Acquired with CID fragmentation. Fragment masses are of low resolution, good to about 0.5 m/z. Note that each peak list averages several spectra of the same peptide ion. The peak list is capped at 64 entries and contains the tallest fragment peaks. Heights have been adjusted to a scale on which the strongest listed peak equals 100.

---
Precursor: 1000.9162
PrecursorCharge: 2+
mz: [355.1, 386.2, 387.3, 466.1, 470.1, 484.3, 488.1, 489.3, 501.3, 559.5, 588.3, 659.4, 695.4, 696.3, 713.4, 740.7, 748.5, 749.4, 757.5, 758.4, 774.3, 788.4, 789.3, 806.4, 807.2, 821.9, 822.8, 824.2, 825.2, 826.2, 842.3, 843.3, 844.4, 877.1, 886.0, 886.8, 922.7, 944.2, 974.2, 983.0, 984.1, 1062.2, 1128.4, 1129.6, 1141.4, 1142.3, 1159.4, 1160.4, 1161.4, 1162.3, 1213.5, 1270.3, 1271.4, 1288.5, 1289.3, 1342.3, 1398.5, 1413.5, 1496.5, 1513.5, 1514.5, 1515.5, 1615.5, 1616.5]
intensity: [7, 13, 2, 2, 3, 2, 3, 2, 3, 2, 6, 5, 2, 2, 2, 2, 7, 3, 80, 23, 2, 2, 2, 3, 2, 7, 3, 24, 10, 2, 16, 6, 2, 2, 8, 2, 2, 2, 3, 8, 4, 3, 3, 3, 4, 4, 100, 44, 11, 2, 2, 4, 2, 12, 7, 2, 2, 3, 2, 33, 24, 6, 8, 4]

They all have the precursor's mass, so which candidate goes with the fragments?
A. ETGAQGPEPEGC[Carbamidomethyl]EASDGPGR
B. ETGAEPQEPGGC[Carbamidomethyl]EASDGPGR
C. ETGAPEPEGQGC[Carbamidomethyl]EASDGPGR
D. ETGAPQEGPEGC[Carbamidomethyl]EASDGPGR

B. Match counts for b and y ions: 13 for A, 19 for B, 11 for C and 13 for D.

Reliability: high, 99%
Explained peaks:
- y4, 386.2
- y4 isotope, 387.3
- b5-18, 470.1
- y5-17, 484.3
- b5, 488.1
- y5, 501.3
- y6, 588.3
- y7, 659.4
- b7-18, 695.4
- b7-17, 696.3
- b7, 713.4
- y15^2, 757.5
- y8, 788.4
- y16^2, 821.9
- b8-18, 824.2
- b8, 842.3
- b8 isotope, 843.3
- y18^2, 886.0
- y11, 1062.2
- y12-18, 1141.4
- y12-17, 1142.3
- y12, 1159.4
- y12 isotope, 1160.4
- b12, 1213.5
- y13, 1288.5
- y13 isotope, 1289.3
- b13, 1342.3
- y14-18, 1398.5
- b14, 1413.5
- y15-17, 1496.5
- y15, 1513.5
- y15 isotope, 1514.5
- b16, 1615.5
- b16 isotope, 1616.5